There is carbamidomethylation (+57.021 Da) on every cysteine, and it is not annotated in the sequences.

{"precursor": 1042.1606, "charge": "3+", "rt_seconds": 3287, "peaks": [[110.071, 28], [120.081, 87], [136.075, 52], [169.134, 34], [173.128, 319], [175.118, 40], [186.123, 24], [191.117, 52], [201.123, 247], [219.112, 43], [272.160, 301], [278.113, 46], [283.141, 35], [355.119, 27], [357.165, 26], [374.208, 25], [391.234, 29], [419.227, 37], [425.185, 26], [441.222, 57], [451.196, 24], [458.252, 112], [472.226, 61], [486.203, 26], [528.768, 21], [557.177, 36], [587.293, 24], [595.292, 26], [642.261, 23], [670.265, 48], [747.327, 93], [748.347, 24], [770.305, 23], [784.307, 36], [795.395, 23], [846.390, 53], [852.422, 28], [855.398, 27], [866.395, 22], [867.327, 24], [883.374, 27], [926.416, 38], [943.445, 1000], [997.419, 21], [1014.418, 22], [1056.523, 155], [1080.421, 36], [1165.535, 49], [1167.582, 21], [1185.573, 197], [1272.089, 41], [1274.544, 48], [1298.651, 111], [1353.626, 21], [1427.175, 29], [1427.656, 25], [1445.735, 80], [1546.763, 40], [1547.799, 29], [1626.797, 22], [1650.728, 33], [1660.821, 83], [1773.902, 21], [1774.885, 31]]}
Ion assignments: {"y1 +R": 175.118, "y3 +PW": 458.252, "y4 +E": 587.293, "y5 +C": 747.327, "y6 +V": 846.390, "y7 +P": 943.445, "y7++": 472.226, "y8 +I": 1056.523, "y8++": 528.768, "y9 +E": 1185.573, "y10 +I": 1298.651, "y11 +F": 1445.735, "y12 +T": 1546.763, "y13 +N": 1660.821, "y14 +I": 1773.902, "y19++": 1165.535, "y21++ +NV": 1272.089, "y22++ +Y": 1353.626, "y23++ +F": 1427.175, "b2 +SI": 201.123, "b3 +A": 272.160, "b4 +F": 419.227, "b7 +YNV": 795.395, "y3-NH3": 441.222, "y7-NH3": 926.416, "a2": 173.128, "a4": 391.234, "int(AF-CO)": 191.117, "int(AF)": 219.112, "int(YN)": 278.113, "int(GCH)": 355.119, "int(FYN)": 425.185, "int(PVCE)": 486.203, "imm H": 110.071, "imm F": 120.081, "imm Y": 136.075}
Matches:
  SIAFYNVSDGCHINTFIEIPVCEPWR 99%
Mods: only the fixed ones; Chemical formula: C141H206N36O41S2; Mass error: +0.5 ppm; Share of listed intensity explained: 82%; Backbone bonds with an ion: 18 of 25

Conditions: Recorded for this sample: run type: standard. Fragmented using HCD. Origin: chemical peptide synthesis.